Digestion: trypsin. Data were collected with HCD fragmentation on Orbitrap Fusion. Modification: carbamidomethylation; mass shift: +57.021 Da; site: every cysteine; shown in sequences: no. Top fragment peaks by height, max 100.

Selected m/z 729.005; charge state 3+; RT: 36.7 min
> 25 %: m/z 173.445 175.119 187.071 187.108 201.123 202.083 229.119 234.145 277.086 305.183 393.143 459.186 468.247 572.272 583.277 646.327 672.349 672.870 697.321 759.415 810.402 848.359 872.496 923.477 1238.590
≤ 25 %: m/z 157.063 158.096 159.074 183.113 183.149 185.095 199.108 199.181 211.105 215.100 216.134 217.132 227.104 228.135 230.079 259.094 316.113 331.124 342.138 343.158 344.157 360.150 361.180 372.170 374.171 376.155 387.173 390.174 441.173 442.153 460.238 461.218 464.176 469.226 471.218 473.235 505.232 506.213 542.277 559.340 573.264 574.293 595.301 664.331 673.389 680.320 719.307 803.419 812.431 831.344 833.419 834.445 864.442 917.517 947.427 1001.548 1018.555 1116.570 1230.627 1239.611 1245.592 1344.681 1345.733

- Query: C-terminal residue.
  K, that is, lysine.

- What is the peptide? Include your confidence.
    NSEQIM[+15.9949]EVGEELINDYASK, probability 0.99

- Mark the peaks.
  m/z 202.083: b2+
m/z 216.134: y2-H2O+
m/z 234.145: y2+
m/z 305.183: y3+
m/z 316.113: int(GEE)
m/z 331.124: b3+
m/z 376.155: int(M[+15.9949]EV)
m/z 390.174: int(IM[+15.9949]E)
m/z 393.143: int(NDY)
m/z 441.173: b4-H2O+
m/z 442.153: b4-NH3+
m/z 459.186: b4+
m/z 464.176: int(NDYA)
m/z 468.247: y4+
m/z 572.272: b5+
m/z 583.277: y5+
m/z 697.321: y6+
m/z 719.307: b6+
m/z 810.402: y7+
m/z 848.359: b7+
m/z 923.477: y8+
m/z 947.427: b8+
m/z 1238.590: y11+

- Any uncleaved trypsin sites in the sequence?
  Missed cleavages: none.

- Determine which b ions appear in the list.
  b2, b3, b4, b5, b6, b7 and b8.

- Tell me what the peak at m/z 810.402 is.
  Ion: y7+. m/z: 810.402. Corresponds to the last 7 residues (INDYASK), charge 1+.